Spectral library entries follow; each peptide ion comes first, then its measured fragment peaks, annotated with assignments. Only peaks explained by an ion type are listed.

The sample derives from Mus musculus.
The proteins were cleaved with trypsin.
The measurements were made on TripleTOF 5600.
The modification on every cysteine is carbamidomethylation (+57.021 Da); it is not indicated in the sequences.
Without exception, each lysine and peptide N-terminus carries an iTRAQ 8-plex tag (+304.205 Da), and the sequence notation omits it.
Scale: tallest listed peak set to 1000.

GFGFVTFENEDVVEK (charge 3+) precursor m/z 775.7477
362.230 | 578 (b1)
451.314 | 1000 (y1)
481.308 | 201 (a2)
509.300 | 230 (b2)
562.357 | 302 (y2-H2O)
566.330 | 577 (b3)
580.359 | 605 (y2)
679.435 | 434 (y3)
685.398 | 423 (a4)
713.391 | 728 (b4)
784.465 | 173 (a5)
812.455 | 765 (b5)
893.529 | 172 (y5)
913.503 | 259 (b6)
1189.618 | 363 (b8)
1303.649 | 162 (b9)
Confidence: almost certain, 99%

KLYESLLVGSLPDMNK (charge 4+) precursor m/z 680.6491
136.073 | 349 (imm. Y)
451.314 | 520 (y1)
454.746 | 228 (y5^2)
565.350 | 269 (y2)
571.844 | 189 (b4^2)
696.391 | 139 (y3)
811.436 | 280 (y4)
850.593 | 134 (b2)
908.477 | 540 (y5)
1013.659 | 219 (b3)
1201.732 | 139 (a5)
1211.720 | 372 (b5-H2O)
1229.720 | 661 (b5)
1324.788 | 398 (b6-H2O)
1342.815 | 1000 (b6)
1455.905 | 682 (b7)
1554.965 | 198 (b8)
1611.983 | 139 (b9)
1681.000 | 320 (b10-H2O)
Confidence: almost certain, 98%

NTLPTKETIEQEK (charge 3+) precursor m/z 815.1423
391.257 | 177 (a1)
419.232 | 144 (y4^2)
419.255 | 1000 (b1)
451.311 | 420 (y1)
502.286 | 479 (b2-H2O)
520.303 | 741 (b2)
562.347 | 128 (y2-H2O)
580.353 | 310 (y2)
605.384 | 176 (a3)
615.381 | 212 (b3-H2O)
633.395 | 514 (b3)
691.400 | 148 (y3-NH3)
708.423 | 144 (y3)
813.483 | 292 (b5-H2O)
831.479 | 176 (b5)
837.463 | 369 (y4)
861.501 | 144 (int PTKET)
906.015 | 208 (y10^2)
950.547 | 177 (y5)
1051.596 | 319 (y6)
1180.630 | 177 (y7)
1864.068 | 132 (b11)
2025.170 | 148 (y12)
Confidence: almost certain, 99%

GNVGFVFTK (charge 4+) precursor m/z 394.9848
177.101 | 186 (int GF-CO)
205.097 | 141 (int GF)
304.164 | 49 (int VGF)
305.210 | 99 (whole tag)
362.230 | 326 (b1)
448.280 | 173 (a2)
451.313 | 411 (y1)
476.273 | 1000 (b2)
547.340 | 96 (a3)
552.363 | 397 (y2)
575.337 | 134 (b3)
615.339 | 90 (b4-NH3)
632.362 | 416 (b4)
681.414 | 71 (y3-H2O)
699.431 | 99 (y3)
762.401 | 67 (b5-NH3)
779.426 | 181 (b5)
878.501 | 46 (b6)
Confidence: almost certain, 99%